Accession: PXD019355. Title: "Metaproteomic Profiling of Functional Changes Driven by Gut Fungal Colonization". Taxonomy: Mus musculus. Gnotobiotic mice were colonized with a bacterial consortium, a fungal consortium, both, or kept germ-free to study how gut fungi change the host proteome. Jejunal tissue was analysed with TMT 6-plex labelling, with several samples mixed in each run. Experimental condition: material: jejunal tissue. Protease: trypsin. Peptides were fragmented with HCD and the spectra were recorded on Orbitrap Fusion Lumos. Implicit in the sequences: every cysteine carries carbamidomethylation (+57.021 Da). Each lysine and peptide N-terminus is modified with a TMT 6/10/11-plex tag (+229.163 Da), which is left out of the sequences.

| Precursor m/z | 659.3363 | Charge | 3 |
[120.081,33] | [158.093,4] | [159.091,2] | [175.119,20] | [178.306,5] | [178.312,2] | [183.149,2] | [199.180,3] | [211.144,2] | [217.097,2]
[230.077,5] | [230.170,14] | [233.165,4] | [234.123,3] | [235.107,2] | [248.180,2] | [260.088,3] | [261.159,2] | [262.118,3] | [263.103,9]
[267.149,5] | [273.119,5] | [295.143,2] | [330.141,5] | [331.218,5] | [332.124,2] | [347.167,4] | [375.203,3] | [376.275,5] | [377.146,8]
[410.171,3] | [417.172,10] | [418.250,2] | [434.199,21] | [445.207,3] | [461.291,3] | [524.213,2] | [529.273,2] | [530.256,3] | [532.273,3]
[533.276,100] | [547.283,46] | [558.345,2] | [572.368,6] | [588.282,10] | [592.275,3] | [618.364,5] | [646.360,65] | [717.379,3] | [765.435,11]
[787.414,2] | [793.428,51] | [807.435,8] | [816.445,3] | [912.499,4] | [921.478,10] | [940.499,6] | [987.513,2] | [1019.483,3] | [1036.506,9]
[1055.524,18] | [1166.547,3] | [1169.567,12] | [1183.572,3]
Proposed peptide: TSDIFFDNFIISGDR
Reliability: 99%
Alternatives: none in contention
Modifications: only the fixed ones
Monoisotopic mass: 1974.9890 Da
Cleavages seen: 12 of 14
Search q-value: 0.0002
Protein: Calnexin (Canx, P35564)
Protein positions: 431-445
Stretches of unproven order: F9-I10, G13-D14
Peak identities:
[120.081,33] (imm(F)) | [158.093,4] (y1-NH3) | [159.091,2] (unassigned) | [175.119,20] (y1) | [178.306,5] (unassigned) | [178.312,2] (unassigned) | [183.149,2] (unassigned) | [199.180,3] (unassigned) | [211.144,2] (unassigned) | [217.097,2] (unassigned)
[230.077,5] (internal DN) | [230.170,14] (cleaved tag) | [233.165,4] (internal IF-CO) | [234.123,3] (internal NF-CO) | [235.107,2] (internal FD-CO) | [248.180,2] (unassigned) | [260.088,3] (internal SGD) | [261.159,2] (internal IF) | [262.118,3] (internal NF) | [263.103,9] (internal FD)
[267.149,5] (internal FF-CO) | [273.119,5] (y2-NH3) | [295.143,2] (internal FF) | [330.141,5] (y3-NH3) | [331.218,5] (b1) | [332.124,2] (unassigned) | [347.167,4] (y3) | [375.203,3] (internal NFI) | [376.275,5] (unassigned) | [377.146,8] (internal FDN)
[410.171,3] (internal FFD) | [417.172,10] (y4-NH3) | [418.250,2] (b2) | [434.199,21] (y4) | [445.207,3] (unassigned) | [461.291,3] (unassigned) | [524.213,2] (internal FFDN) | [529.273,2] (y5-H2O) | [530.256,3] (y5-NH3) | [532.273,3] (unassigned)
[533.276,100] (b3) | [547.283,46] (y5) | [558.345,2] (unassigned) | [572.368,6] (unassigned) | [588.282,10] (unassigned) | [592.275,3] (unassigned) | [618.364,5] (a4) | [646.360,65] (b4) | [717.379,3] (unassigned) | [765.435,11] (a5)
[787.414,2] (unassigned) | [793.428,51] (b5) | [807.435,8] (y7) | [816.445,3] (unassigned) | [912.499,4] (a6) | [921.478,10] (y8) | [940.499,6] (b6) | [987.513,2] (unassigned) | [1019.483,3] (y9-NH3) | [1036.506,9] (y9)
[1055.524,18] (b7) | [1166.547,3] (y10-NH3) | [1169.567,12] (b8) | [1183.572,3] (y10)